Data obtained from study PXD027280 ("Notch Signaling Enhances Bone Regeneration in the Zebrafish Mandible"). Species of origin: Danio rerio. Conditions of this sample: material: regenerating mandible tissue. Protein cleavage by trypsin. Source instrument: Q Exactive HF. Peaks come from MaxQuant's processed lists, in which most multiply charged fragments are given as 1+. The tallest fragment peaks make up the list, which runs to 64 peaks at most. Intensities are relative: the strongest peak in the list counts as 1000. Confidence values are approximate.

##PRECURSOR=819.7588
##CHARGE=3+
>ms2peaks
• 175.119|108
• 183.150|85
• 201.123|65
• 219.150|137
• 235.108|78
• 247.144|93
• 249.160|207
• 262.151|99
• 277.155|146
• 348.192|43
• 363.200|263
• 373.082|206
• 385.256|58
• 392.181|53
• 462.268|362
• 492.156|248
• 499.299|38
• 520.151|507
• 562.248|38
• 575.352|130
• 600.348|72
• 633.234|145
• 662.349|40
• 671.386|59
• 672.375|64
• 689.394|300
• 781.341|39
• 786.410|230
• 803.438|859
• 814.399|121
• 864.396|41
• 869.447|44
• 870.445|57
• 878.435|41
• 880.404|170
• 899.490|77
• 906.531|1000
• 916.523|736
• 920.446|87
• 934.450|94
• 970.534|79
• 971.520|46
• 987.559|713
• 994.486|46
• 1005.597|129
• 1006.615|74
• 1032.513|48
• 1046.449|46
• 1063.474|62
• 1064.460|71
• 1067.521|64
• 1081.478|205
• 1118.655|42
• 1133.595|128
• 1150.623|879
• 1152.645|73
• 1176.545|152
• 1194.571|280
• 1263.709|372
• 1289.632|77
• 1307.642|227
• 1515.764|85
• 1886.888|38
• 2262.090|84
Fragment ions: {"y10": 1150.623, "y7": 803.438, "y8": 916.523, "y9": 987.559, "y11": 1263.709, "y4": 462.268, "y6": 689.394, "b12": 1194.571, "y3": 363.200, "y7-NH3": 786.410, "b13": 1307.642, "a2": 249.160, "b11": 1081.478, "b8": 880.404, "b12-H2O": 1176.545, "b2": 277.155, "y5": 575.352, "y10-NH3": 1133.595, "y1": 175.119, "y2": 262.151, "y9-NH3": 970.534, "int. YA": 235.108, "y8-NH3": 899.490, "b13-H2O": 1289.632, "b11-NH3": 1064.460, "int. VT": 201.123, "y6-NH3": 672.375, "b11-H2O": 1063.474, "y6-H2O": 671.386, "b3": 392.181, "int. IYA": 348.192, "b7": 781.341, "b5-H2O": 562.248}
Hits:
1) YLDSTSNVGSGIIYAINNIVTSR (99%)
Mods: none
Chemical formula: C107H173N29O37
Matched intensity: 65%
Organism: Danio rerio
Measured neutral mass: 2456.255 Da